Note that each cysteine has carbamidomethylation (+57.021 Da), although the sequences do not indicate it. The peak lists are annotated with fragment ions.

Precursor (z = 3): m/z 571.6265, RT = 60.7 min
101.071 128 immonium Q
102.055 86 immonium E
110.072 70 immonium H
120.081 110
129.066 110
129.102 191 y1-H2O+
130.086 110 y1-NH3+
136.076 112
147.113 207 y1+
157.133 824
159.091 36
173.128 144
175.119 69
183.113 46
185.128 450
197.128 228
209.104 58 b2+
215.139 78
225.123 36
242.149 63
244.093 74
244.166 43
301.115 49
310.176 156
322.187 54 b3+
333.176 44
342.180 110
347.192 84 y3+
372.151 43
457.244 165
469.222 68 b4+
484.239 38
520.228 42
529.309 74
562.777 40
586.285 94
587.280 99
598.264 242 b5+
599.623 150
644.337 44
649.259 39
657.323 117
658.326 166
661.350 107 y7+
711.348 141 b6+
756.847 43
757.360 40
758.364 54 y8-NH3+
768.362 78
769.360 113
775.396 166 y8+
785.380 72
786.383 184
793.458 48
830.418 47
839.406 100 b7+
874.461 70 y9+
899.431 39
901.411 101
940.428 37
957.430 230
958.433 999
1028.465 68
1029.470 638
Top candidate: AHLM[+15.9949]EIQVNGGTVAEK
ID confidence: 99%
Molecular formula: C72H121N21O25S; Calculated mass: 1711.8563 Da; Error: +0.8 ppm; Share of listed intensity explained: 23%; Backbone bonds with an ion: 10 of 15; Source protein: Large ribosomal subunit protein uL3 (Rpl3, P27659); Position in protein: 178-193; Organism: Mus musculus; Precursor neutral mass: 1711.858 Da; Residues whose order the peaks leave open: A1-H2, G10-V13, A14-E15
Likely also present: LAGDQAEFYK (2+, m/z 571.28): 185.128 b2+ | 242.149 b3+ | 310.176 y2+ | 457.244 y3+ | 586.285 y4+ | 657.323 y5+ | 785.380 y6+ | 957.430 y8+ | 1028.465 y9+

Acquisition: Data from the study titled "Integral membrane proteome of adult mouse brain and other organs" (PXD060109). The sample originates from Mus musculus. Sample details: genotype: wild type; material: intestine; extract: integral membrane fraction (carbonate-extracted); time: adult. Digestion of the proteins employed trypsin.